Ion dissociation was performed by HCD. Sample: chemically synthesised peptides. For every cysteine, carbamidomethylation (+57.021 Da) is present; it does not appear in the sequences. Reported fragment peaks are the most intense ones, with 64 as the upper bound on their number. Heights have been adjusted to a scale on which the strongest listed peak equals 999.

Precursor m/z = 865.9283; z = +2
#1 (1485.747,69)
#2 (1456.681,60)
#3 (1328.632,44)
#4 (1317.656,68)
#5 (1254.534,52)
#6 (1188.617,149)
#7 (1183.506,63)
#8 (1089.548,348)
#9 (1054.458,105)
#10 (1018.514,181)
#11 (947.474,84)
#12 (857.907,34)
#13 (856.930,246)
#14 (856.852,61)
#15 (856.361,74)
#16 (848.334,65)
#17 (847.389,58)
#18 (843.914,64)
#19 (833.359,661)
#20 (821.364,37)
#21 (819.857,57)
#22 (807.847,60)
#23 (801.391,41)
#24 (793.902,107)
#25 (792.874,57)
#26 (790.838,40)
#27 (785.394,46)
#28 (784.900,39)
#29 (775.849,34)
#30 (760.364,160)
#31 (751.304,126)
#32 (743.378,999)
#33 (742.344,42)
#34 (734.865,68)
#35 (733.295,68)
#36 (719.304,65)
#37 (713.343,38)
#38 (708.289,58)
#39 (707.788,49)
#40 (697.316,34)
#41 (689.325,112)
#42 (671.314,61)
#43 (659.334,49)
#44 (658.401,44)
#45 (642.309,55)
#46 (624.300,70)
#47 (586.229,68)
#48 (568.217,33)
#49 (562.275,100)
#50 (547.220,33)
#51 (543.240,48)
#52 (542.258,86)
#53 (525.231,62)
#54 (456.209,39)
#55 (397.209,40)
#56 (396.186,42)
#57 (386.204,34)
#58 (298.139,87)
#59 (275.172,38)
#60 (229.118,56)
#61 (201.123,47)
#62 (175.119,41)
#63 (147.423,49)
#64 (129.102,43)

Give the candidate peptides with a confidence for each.
SGTPAEVAACERVQQK - 0.99

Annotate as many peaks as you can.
{"129.102": "y1-H2O", "201.123": "internal EV-CO", "229.118": "internal EV", "275.172": "y2", "298.139": "internal PAE", "386.204": "y3-NH3", "396.186": "b5-H2O", "397.209": "internal PAEV", "525.231": "b6-H2O", "543.240": "b6", "624.300": "b7-H2O", "642.309": "b7", "658.401": "y5", "659.334": "y11 2+", "713.343": "b8", "734.865": "y13-NH3 2+", "743.378": "y13 2+", "784.900": "y14-H2O 2+", "785.394": "y14-NH3 2+", "792.874": "b15 2+", "793.902": "y14 2+", "856.930": "precursor-H2O 2+", "947.474": "y7", "1018.514": "y8", "1089.548": "y9", "1188.617": "y10", "1317.656": "y11", "1328.632": "b13", "1456.681": "b14", "1485.747": "y13"}

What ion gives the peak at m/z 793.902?
At m/z 793.902 the ion is y14 2+, which denotes the last 14 residues (TPAEVAACERVQQK), charge 2+.

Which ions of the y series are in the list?
y2, y5, y7, y8, y9, y10, y11, y13 and y14.